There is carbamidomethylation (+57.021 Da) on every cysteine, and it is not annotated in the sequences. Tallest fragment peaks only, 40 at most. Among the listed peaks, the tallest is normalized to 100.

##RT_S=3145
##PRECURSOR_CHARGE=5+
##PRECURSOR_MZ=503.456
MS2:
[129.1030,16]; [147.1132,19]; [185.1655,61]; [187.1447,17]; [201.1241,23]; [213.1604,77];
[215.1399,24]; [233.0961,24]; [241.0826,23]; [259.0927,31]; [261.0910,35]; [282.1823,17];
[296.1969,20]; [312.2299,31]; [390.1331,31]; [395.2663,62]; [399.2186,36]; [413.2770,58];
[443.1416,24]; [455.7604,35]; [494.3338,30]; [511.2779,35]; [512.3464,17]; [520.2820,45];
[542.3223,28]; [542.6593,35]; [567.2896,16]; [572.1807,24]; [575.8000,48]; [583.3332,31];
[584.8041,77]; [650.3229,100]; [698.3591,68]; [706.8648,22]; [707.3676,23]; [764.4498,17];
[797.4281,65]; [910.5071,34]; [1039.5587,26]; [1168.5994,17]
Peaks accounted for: {"y1 +K": 147.1132, "y5": 583.3332, "y6 +D": 698.3591, "y7 +V": 797.4281, "y7^2+": 399.2186, "y8 +L": 910.5071, "y8^2+": 455.7604, "y9 +E": 1039.5587, "y9^2+": 520.2820, "y10 +E": 1168.5994, "y10^2+": 584.8041, "y11^2+ +M": 650.3229, "y12^2+ +I": 706.8648, "b2 +VL": 213.1604, "b3 +V": 312.2299, "b4 +T": 413.2770, "b5 +V": 512.3464, "y1-H2O": 129.1030, "y9-H2O^2+": 511.2779, "y10-H2O^2+": 575.8000, "b4-H2O": 395.2663, "b5-H2O": 494.3338, "a2": 185.1655, "int(TI-CO)": 187.1447, "int(VT)": 201.1241, "int(TI)": 215.1399, "int(ME-CO)": 233.0961, "int(EE-H2O)": 241.0826, "int(EE)": 259.0927, "int(ME)": 261.0910, "int(MEE)": 390.1331, "y12^2+ isotope": 707.3676}
Candidate: VLVTVEEDDTIMEELVDNHGKK (prob. 99%)
Modifications: none
Theoretical neutral mass: 2512.2367 Da
Matched intensity: 87%
Source protein: N-acetylneuraminate-9-phosphate synthase (NANS, Q9NR45)
Taxon: Homo sapiens

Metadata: Sample from Homo sapiens. Enzyme used for proteolysis: trypsin. Fragmentation mode: HCD.